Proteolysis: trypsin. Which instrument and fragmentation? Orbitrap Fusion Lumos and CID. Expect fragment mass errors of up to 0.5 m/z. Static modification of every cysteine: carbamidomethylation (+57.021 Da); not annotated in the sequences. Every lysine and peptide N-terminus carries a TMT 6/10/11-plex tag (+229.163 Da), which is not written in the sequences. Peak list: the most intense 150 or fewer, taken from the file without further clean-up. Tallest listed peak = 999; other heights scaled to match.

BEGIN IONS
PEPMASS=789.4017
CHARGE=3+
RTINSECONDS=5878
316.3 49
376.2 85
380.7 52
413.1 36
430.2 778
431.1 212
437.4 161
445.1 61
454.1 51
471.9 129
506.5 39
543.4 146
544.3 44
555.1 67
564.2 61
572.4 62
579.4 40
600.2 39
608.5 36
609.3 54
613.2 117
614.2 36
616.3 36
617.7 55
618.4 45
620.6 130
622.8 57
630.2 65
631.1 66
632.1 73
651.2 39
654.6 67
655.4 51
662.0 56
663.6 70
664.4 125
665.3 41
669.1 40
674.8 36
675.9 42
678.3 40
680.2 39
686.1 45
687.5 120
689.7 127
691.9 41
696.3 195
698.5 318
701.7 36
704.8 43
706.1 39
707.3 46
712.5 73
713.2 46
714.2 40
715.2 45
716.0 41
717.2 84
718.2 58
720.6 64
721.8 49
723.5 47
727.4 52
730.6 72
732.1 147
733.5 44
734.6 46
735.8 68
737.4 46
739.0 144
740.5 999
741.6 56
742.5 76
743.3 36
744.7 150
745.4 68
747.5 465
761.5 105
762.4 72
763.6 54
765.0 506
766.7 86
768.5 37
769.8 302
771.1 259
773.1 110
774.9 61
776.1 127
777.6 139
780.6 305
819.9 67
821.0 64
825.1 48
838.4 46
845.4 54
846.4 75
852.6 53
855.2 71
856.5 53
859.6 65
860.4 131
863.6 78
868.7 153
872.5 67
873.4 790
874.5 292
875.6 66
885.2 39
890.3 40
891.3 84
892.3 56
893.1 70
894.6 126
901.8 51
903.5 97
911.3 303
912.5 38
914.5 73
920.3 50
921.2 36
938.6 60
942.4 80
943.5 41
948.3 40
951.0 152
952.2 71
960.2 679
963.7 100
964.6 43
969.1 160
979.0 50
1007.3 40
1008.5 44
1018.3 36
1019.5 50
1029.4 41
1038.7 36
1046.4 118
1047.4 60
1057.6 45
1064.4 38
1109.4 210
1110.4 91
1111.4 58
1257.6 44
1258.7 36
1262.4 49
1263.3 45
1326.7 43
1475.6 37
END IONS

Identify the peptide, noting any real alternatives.
GGTPAFLPSSLS(+79.97)PQSSLPASR, fairly high; or GGTPAFLPSS(+79.97)LSPQSSLPASR, very low
Too few site-determining ions to place the modification firmly.

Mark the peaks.
| m/z | ion |
|---|---|
| 430.2 | y4 |
| 431.1 | y4 M+1 |
| 437.4 | b7^2 |
| 471.9 | y9^2 |
| 543.4 | y5 |
| 544.3 | y5 M+1 |
| 613.2 | b5 or y6-NH3 |
| 630.2 | y6 |
| 698.5 | y14-H3PO4^2 or y13^2 |
| 717.2 | y7 |
| 747.5 | y14^2 |
| 761.5 | b13^2 |
| 873.4 | b7 |
| 874.5 | b7 M+1 |
| 903.5 | b16-H2O^2 |
| 942.4 | y9 |
| 943.5 | y9 M+1 |
| 960.2 | b17-H2O^2 |
| 969.1 | b17^2 |
| 1057.6 | b9 |
| 1109.4 | y10 |
| 1110.4 | y10 M+1 |
| 1257.6 | b11 |
| 1258.7 | b11 M+1 |
| 1326.7 | b12-H3PO4 |

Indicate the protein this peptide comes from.
PDZ and LIM domain protein 2 (PDLIM2, Q96JY6), residues 255 to 275.

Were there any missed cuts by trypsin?
None.

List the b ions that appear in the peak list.
b7, b9, b11, b13 and b17.